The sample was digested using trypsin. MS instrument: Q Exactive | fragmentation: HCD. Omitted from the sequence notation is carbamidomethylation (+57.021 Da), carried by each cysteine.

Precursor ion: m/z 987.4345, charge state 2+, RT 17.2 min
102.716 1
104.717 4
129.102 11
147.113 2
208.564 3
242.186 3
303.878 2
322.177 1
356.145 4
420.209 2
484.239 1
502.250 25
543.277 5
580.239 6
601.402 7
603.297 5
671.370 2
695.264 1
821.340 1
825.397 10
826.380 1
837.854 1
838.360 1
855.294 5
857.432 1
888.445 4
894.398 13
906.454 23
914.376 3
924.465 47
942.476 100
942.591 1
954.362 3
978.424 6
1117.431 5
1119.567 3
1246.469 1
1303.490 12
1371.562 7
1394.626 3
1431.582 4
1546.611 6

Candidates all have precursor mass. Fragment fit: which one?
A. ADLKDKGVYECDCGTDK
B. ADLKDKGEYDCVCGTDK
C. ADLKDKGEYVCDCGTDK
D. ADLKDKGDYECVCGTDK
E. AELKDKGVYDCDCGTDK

Answer: C, ADLKDKGEYVCDCGTDK.

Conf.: 0.99
Fragment matches:
129.102 y1-H2O
147.113 y1
420.209 y4
543.277 b5
580.239 y5
671.370 b6
695.264 y6
837.854 y14++
838.360 y14++ iso1
855.294 y7
857.432 b8
894.398 y15++
914.376 b16++
954.362 y8
978.424 precursor-H2O++
1117.431 y9
1119.567 b10
1246.469 y10
1303.490 y11
1394.626 b12
1431.582 y12
1546.611 y13